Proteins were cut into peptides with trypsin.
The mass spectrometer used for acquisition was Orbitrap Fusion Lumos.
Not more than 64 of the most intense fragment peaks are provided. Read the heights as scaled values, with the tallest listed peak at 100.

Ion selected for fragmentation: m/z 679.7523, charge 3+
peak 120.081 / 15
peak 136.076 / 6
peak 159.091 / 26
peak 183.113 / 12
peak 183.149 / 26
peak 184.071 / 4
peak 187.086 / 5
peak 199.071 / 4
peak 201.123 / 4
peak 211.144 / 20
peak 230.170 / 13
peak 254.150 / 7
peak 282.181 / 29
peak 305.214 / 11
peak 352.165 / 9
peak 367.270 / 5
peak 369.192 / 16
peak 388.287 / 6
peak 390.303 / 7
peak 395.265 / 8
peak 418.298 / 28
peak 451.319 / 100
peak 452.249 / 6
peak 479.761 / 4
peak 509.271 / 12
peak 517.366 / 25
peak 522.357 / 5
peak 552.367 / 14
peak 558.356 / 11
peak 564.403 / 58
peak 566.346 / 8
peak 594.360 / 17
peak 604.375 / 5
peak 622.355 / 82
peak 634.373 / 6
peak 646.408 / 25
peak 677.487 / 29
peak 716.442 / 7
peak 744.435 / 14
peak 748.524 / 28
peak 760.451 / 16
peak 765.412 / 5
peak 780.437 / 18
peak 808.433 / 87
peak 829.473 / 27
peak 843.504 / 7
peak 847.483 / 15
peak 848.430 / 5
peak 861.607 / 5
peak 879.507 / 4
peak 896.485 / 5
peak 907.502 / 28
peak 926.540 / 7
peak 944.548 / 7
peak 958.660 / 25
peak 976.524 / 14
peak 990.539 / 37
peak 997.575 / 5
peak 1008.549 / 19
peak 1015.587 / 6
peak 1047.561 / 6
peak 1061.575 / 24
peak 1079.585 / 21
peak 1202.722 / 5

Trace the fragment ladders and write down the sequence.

With a charge of 3+, the precursor at m/z 679.7523 amounts to 2036.235 Da as a neutral molecule.

Series: y; read from: C-terminus; start: water plus a proton (19.018):
y1 451.319: +432.301 = K(+304.21)
y2 564.403: +113.084 = L/I
y3 677.487: +113.084 = L/I
y4 748.524: +71.037 = A
y5 861.607: +113.083 = L/I
y6 958.660: +97.053 = P
The last y ion falls 1078.58 short of MH+, which corresponds to unidentified residues

b series | from N-terminus | start H+ (1.007):
b1 452.249: +451.242 = M(+15.99) with the terminal +304.21
b2 509.271: +57.022 = G
b3 622.355: +113.084 = L/I
b4 808.433: +186.078 = W
b5 907.502: +99.069 = V
b6 1008.549: +101.047 = T
b7 1079.585: +71.036 = A

Result: (+304.21)-M(+15.99)GLWVTAPIALLK(+304.21), 2036.235 Da (calculated). Caveat: nothing in these steps tells L from I.

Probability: 0.99
Ion assignments: imm. W 159.09, int(VT-18) 183.11, int(PI-28) 183.15, int(VT) 201.12, int(PI) 211.14, int(API) 282.18, intact tag 305.21, int(PIAL) 395.27, y1 451.32, b1 452.25, b2 509.27, b3-64 558.36, y2 564.40, a3 594.36, b3 622.36, y3 677.49, b4-64 744.44, y4 748.52, a4 780.44, b4 808.43, b5-64 843.50, y5 861.61, a5 879.51, b5 907.50, b6-64 944.55, y6 958.66, b6-18 990.54, b6 1008.55, b7-64 1015.59, b7-18 1061.58, b7 1079.59